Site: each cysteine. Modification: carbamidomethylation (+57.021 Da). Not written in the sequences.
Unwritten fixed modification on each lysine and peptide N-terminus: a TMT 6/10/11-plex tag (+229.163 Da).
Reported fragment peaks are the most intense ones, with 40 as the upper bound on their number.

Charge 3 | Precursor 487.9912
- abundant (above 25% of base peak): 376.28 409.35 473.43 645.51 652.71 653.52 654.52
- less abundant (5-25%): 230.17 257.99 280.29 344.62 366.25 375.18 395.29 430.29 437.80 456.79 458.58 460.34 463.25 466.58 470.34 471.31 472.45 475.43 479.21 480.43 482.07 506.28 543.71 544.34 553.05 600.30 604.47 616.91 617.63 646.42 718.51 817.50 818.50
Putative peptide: TKEGIVK
Assignment confidence: 0.75
Peak assignments:
376.28	y1
409.35	b3++
437.80	b4++
475.43	y2
482.07	prec-H2O+++
544.34	b6++
645.51	y4
646.42	y4 iso1
817.50	b3

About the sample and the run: Source species: Homo sapiens. Conditions of this sample: fraction: 17. Proteolytic enzyme: trypsin. Fragmentation was carried out by CID, with Orbitrap Fusion Lumos as the instrument. Fragment m/z values are accurate only to about 0.5.